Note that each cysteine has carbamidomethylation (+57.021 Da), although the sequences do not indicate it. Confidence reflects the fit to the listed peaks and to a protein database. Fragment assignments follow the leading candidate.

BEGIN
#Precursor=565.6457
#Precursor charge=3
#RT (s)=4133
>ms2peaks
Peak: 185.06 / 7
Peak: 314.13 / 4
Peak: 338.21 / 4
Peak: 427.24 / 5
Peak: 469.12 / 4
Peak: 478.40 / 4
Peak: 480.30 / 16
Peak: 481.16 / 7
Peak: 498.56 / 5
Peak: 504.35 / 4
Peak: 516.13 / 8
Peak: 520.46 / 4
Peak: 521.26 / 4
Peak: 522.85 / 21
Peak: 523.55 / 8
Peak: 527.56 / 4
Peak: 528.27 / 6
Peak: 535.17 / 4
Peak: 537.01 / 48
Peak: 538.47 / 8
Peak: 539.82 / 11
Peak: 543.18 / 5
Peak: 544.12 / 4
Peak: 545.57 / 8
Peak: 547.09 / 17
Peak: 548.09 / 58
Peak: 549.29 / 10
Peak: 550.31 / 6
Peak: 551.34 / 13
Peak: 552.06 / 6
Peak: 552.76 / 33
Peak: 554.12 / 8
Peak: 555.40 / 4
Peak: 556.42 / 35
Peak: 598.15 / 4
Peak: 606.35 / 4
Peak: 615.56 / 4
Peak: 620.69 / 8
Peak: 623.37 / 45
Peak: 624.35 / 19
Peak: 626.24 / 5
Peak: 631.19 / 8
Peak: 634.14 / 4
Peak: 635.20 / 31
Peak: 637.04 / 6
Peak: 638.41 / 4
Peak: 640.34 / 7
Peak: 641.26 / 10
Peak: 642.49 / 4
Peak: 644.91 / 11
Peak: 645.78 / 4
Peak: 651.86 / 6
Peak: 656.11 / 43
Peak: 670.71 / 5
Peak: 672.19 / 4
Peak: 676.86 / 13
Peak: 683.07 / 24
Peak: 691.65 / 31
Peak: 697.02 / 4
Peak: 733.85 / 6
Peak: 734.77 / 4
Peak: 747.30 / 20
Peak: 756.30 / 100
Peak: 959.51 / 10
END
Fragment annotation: 756.30 y12^2; 537.01 b9^2; 623.37 y5; 556.42 b5-18; 691.65 y11^2; 635.20 y10^2; 624.35 y5 iso1; 480.30 b8^2; 959.51 b8; 185.06 b2; 427.24 b4; 314.13 b3; 606.35 y5-17
Suggested sequence: ALELFRNDIAAK(carb)YK
Reliability: high, 85%
Close rivals: ALELFRNDIAAKYK(carb) [very low, 5%]
Localization is not certain.
PTMs: carbamylation on K12; Formula: C77H123N21O22; Monoisotopic mass: 1693.9152 Da; Error: +0.1 ppm; Intensity explained: 42%; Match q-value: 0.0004; Order taken from the database: A1-L2, F5-D8, A10-K14

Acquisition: Species of origin: Mus musculus. Recorded for this sample: strain: C57BL/6J; material: soleus muscle; treatment: hypergravity. The proteins underwent trypsin digestion. The peptides were measured on LTQ Orbitrap Elite. Low-resolution MS/MS; allow 0.5 m/z on fragment masses.